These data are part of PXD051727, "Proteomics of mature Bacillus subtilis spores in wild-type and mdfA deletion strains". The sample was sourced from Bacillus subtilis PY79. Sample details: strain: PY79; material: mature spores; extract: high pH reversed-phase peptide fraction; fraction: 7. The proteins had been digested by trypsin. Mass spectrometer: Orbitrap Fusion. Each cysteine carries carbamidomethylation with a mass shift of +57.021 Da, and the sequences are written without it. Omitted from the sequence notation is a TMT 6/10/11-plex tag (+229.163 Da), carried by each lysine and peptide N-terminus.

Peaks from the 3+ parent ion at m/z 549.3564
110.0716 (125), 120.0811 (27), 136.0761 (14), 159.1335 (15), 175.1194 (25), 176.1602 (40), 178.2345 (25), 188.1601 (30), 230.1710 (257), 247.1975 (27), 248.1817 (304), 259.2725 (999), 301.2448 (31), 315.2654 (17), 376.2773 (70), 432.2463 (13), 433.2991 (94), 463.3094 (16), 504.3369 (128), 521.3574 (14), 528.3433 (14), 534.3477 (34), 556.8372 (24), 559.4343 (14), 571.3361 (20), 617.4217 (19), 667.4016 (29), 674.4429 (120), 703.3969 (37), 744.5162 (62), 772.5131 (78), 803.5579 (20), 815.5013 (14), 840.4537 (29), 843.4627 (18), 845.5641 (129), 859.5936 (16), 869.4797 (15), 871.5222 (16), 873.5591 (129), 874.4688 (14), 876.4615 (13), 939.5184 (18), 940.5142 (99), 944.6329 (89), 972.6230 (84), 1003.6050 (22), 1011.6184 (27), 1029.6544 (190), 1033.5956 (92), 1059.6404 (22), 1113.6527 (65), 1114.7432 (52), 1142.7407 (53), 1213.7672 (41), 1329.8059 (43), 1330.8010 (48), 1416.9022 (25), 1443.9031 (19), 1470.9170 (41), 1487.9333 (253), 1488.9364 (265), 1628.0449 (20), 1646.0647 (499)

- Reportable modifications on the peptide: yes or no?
  No modification to report.

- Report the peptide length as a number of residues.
  10 residues long.

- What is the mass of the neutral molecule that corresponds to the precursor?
  1645.047 Da = 3 × (m/z − 1.00728).

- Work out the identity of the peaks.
  1646.0647 p, 230.1710 tag ion, 1029.6544 b6, 845.5641 a4, 873.5591 b4, 504.3369 y3, 674.4429 y5, 433.2991 y2, 944.6329 a5, 972.6230 b5, 772.5131 b3, 376.2773 y1, 744.5162 a3, 1142.7407 b7, 1114.7432 a7, 1213.7672 b8, 1059.6404 y9, 617.4217 y4, 559.4343 a1

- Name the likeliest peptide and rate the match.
  KGQTVGIAGK, 99%